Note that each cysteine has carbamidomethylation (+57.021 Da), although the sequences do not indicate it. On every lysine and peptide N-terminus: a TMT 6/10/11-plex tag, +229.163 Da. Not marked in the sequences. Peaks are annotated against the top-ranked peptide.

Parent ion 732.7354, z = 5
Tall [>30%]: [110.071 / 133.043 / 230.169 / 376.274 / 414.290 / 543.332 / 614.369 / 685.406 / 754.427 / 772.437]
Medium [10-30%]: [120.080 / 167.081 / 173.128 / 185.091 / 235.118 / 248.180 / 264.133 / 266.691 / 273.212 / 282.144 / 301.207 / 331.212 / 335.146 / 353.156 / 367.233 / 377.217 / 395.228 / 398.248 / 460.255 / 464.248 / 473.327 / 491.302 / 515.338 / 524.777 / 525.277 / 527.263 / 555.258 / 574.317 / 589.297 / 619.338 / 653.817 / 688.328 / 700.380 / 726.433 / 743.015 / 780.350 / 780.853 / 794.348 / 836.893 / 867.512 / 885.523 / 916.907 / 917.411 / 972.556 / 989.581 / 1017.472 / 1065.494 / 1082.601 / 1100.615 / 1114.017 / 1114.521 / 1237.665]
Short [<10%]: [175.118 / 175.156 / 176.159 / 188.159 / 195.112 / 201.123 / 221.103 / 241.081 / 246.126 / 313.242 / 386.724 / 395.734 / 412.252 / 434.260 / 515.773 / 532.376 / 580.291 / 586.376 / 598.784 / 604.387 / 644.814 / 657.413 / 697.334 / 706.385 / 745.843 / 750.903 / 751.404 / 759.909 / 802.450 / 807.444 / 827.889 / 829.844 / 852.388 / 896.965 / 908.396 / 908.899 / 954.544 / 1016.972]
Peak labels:
  543.332 b3
  614.369 b4
  230.169 tag ion
  110.071 immonium H
  685.406 b5
  772.437 b6
  376.274 y1
  414.290 b2
  754.427 b6-18
  133.043 immonium C(cam)
  688.328 y9-98^2
  301.207 b1
  331.212 y3^2
  589.297 y7^2
  173.128 internal SL-28
  1100.615 b9
  1082.601 b9-18
  972.556 b8
  1237.665 b10
  266.691 y2^2
  353.156 internal SQH
  515.338 a3
  885.523 b7
  235.118 internal HP
  867.512 b7-18
  653.817 y8^2
  619.338 b10^2
  273.212 a1
  335.146 internal SQH-18
  460.255 y5^2
  524.777 y6^2
  954.544 b8-18
  586.376 a4
  751.404 b13-98^2 isotope
  201.123 internal SL
  644.814 y8-18^2
  745.843 y10-98^2
  580.291 y7-18^2
  750.903 b13-98^2
  195.112 internal PP
  657.413 a5
  515.773 y6-18^2
  395.734 y4^2
  807.444 b14-98^2
  532.376 y2
  386.724 y4-18^2
Putative peptide: ALEAASLSQHPPS(ph)LCISDS(ph)EEEEEERK
ID confidence: 0.70
Alternative assignments: ALEAASLSQHPPSLCIS(ph)DS(ph)EEEEEERK, 0.15; ALEAASLSQHPPS(ph)LCIS(ph)DSEEEEEERK, 0.10

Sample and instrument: The sample material stems from Homo sapiens. Experimental condition: strain: KKU-213; material: biliary tract cancer cells; extract: IMAC phosphopeptide enrichment. Cleaved with trypsin. MS/MS acquired on Q Exactive.